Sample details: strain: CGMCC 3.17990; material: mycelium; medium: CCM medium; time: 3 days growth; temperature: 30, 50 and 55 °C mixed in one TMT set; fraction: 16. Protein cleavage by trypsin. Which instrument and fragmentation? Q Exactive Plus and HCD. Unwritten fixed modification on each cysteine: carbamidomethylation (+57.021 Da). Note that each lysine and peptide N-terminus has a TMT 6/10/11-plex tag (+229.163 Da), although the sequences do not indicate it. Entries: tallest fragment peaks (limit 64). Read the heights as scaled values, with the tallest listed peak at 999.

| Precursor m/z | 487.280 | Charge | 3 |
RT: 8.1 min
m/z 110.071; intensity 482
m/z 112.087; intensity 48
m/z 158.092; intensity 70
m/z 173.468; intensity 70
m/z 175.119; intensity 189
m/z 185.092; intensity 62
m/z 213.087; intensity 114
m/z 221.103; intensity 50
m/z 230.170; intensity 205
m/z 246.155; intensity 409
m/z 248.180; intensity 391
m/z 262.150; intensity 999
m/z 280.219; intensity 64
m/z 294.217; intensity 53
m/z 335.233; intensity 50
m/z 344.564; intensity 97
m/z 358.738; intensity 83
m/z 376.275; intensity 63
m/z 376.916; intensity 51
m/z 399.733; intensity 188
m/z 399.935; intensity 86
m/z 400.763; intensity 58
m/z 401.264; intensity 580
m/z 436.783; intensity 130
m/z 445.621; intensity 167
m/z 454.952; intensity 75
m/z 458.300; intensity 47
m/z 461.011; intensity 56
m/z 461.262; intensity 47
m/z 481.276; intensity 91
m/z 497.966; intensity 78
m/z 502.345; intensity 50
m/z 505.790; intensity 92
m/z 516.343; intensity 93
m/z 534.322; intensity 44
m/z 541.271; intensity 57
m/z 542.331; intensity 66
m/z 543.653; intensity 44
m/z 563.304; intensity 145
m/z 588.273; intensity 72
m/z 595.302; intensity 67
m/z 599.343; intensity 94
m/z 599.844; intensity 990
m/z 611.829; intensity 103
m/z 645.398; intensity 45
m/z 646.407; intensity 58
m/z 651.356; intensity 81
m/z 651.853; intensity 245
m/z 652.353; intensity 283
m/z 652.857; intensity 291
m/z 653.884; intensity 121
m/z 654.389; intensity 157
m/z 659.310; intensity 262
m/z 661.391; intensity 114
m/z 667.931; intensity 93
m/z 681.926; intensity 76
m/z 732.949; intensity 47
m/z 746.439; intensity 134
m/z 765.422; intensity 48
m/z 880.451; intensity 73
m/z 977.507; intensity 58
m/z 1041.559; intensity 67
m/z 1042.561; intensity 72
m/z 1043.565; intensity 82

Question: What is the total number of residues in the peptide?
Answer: 9 residues in total.

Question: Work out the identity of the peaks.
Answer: 112.087 -> immonium R-NH3 | 158.092 -> y1-NH3 | 175.119 -> y1 | 230.170 -> whole tag | 262.150 -> y2 | 294.217 -> b1++ | 401.264 -> b3++ | 436.783 -> b4++ | 481.276 -> parent-H2O+++ | 542.331 -> b6++ | 588.273 -> y5 | 599.844 -> b7++ | 659.310 -> y6

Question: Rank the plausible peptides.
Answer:
1) KVDAPNDSR, secure, 99%

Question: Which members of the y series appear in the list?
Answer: y1, y2, y5 and y6.